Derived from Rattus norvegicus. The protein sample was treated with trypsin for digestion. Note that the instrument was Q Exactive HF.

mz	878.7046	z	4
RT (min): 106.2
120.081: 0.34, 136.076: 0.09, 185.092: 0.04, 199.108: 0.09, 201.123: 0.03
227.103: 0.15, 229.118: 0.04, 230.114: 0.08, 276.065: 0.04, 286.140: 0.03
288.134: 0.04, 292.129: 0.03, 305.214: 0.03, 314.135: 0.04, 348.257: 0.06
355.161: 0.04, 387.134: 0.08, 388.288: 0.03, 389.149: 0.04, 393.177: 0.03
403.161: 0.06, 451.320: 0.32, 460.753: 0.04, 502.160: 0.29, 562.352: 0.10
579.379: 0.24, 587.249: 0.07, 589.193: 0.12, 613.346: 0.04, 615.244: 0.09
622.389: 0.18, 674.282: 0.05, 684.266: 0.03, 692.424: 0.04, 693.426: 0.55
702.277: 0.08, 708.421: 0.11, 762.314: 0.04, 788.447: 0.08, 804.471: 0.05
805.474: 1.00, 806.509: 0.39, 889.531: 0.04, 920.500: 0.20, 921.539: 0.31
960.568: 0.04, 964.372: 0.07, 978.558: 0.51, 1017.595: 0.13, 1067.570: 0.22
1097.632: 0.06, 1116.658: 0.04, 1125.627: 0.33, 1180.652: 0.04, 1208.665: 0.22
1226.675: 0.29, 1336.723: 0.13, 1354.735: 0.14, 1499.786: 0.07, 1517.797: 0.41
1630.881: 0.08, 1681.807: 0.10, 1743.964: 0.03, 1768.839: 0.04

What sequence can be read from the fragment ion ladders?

The precursor m/z of 878.7046 at charge 4+ translates to a neutral mass of 3510.789 Da.

Series: y; read from: C-terminus; start: water plus a proton (19.018):
y1 451.320: +432.302 = K(+304.21)
y2 579.379: +128.059 = Q
y3 708.421: +129.042 = E
y4 805.474: +97.053 = P
y5 920.500: +115.026 = D
y6 1067.570: +147.070 = F
y7 1180.652: +113.082 = L/I
y 1681.807: +501.155 = a gap that this step does not resolve
y 1768.839: +87.032 = S
Whole peptide (MH+) minus the last y ion: 1742.96 = a gap that this step does not resolve

b series, reading in from the N-terminus, initial value a proton (1.007):
b 622.389: +621.382 = a gap that this step does not resolve
b 693.426: +71.037 = A
b 806.509: +113.083 = L/I
b 921.539: +115.030 = D
b 978.558: +57.019 = G
b 1125.627: +147.069 = F
b 1226.675: +101.048 = T
b 1354.735: +128.060 = Q
b 1517.797: +163.062 = Y
b 1630.881: +113.084 = L/I
b 1743.964: +113.083 = L/I

Reading, N- to C-terminus: <621.382>ALDGFTQYLLS<501.155>LFDPEQK[TMTpro] (unresolved stretches are given as masses). L stands for leucine or isoleucine, which have the same mass.

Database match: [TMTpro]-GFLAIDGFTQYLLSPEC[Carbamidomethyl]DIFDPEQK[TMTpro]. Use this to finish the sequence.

[TMTpro]-GFL accounts for the 621.382 gap (calc. 621.381).
PEC[Carbamidomethyl]D accounts for the 501.155 gap (calc. 501.153).
The whole peptide comes to 3510.788 Da, against 3510.789 measured.

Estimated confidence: 99%
Assignments:
- y(1), 451.320
- y(2), 579.379
- y(3), 708.421
- y(4), 805.474
- y(5), 920.500
- y(5) 2+, 460.753
- y(6), 1067.570
- y(7), 1180.652
- y(11), 1681.807
- y(12), 1768.839
- b(3), 622.389
- b(4), 693.426
- b(5), 806.509
- b(6), 921.539
- b(7), 978.558
- b(8), 1125.627
- b(9), 1226.675
- b(10), 1354.735
- b(11), 1517.797
- b(12), 1630.881
- b(13), 1743.964
- y(2)-NH3, 562.352
- y(4)-NH3, 788.447
- b(9)-H2O, 1208.665
- b(10)-H2O, 1336.723
- b(11)-H2O, 1499.786
- a(8), 1097.632
- internal SP, 185.092
- internal PE-CO, 199.108
- internal LS, 201.123
- internal PE, 227.103
- internal ID, 229.118
- internal TQ, 230.114
- internal C[Carbamidomethyl]D, 276.065
- internal IDG, 286.140
- internal QY, 292.129
- internal SPE, 314.135
- internal PEQ, 355.161
- internal PEC[Carbamidomethyl], 387.134
- internal C[Carbamidomethyl]DI, 389.149
- internal TQY, 393.177
- internal PEC[Carbamidomethyl]D, 502.160
- internal PEC[Carbamidomethyl]DI, 615.244
- internal PEC[Carbamidomethyl]DIF, 762.314
- immonium F, 120.081
- immonium Y, 136.076
- whole tag, 305.214